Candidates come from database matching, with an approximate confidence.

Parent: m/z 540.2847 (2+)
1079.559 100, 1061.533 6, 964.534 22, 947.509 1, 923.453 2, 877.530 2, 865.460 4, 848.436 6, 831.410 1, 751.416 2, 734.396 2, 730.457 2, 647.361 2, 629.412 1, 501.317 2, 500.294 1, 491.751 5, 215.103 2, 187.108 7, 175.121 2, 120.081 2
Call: DVNSFVRSR
Probability correct: 0.99
Mods: none; Intensity explained: 88%; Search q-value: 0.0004; From protein: Condensin complex subunit 1 (NCAPD2, Q15021); Protein positions: 375-383; Protein's organism: Homo sapiens; Precursor neutral mass: 1078.555 Da
Fragment annotation: y1 (175.12), y6 (751.42), y7 (865.46), y8 (964.53), b2 (215.10), y4-NH3 (500.29), y5-NH3 (647.36), y6-NH3 (734.40), y7-NH3 (848.44), y8-NH3 (947.51), a2 (187.11), precursor (1079.56), imm F (120.08)

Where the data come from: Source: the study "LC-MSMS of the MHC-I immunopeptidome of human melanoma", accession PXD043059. The sample derives from Homo sapiens. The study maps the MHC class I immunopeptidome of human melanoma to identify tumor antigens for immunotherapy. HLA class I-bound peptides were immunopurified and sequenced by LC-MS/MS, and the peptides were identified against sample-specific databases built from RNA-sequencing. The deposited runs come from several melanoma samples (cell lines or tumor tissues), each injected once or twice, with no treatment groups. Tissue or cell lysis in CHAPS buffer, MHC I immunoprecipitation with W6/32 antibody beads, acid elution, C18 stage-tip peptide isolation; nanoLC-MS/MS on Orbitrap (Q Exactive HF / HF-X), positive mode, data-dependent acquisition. The sample: extract: MHC class I immunoprecipitated peptides. Proteolytic digestion was not part of the sample preparation.